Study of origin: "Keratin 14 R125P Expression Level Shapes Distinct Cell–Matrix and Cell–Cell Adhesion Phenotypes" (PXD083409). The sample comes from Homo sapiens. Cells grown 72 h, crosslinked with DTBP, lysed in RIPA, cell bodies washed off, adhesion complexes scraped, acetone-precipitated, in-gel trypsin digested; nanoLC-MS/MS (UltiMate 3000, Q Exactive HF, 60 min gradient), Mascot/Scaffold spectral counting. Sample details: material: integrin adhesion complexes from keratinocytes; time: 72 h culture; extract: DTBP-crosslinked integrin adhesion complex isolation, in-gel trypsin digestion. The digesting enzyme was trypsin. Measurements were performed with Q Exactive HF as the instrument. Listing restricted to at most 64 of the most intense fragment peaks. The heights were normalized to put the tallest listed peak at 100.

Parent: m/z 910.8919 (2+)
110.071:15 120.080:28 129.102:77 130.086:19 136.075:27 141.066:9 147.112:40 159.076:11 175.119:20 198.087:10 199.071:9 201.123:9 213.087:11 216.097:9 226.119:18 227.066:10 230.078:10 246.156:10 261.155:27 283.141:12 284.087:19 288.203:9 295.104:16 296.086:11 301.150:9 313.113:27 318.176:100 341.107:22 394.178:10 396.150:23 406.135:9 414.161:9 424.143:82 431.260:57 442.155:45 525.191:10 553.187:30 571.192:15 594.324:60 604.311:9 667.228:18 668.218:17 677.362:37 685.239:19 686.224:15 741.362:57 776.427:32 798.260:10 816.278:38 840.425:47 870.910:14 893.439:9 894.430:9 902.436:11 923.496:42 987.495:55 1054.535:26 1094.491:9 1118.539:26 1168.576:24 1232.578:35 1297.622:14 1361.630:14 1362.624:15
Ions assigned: 147.112: y1; 261.155: y2; 318.176: y3; 431.260: y4; 594.324: y5; 741.362: y6; 840.425: y7; 987.495: y8; 1118.539: y9; 1232.578: y10; 1361.630: y11; 129.102: y1-H2O; 130.086: y1-NH3; 301.150: y3-NH3; 677.362: y6-CH4SO; 776.427: y7-CH4SO; 923.496: y8-CH4SO; 1054.535: y9-CH4SO; 1168.576: y10-CH4SO; 1297.622: y11-CH4SO; 227.066: b2-H2O; 284.087: b3-H2O; 341.107: b4-H2O; 442.155: b5-H2O; 571.192: b6-H2O; 685.239: b7-H2O; 686.224: b7-NH3; 816.278: b8-H2O; 141.066: internal GT-H2O; 159.076: internal GT; 198.087: internal GGT-H2O; 216.097: internal GGT; 230.078: internal N(deam)GG; 394.178: internal FVM(ox); 120.080: imm(F); 136.075: imm(Y); 1362.624: y11 iso1
Proposed peptide: EN(deam)GGTENMFVM(ox)YLGNK
Posterior probability: 90%
Modifications: deamidation on N2 and oxidation on M11; Formula: C77H117N19O28S2; Monoisotopic mass: 1819.7757 Da; Precursor mass error: -3.5 ppm; Matched intensity: 72%; Cleavages seen: 11 of 15; Protein match: Laminin subunit alpha-3 (LAMA3, Q16787); Organism: Homo sapiens; Precursor neutral mass: 1819.769 Da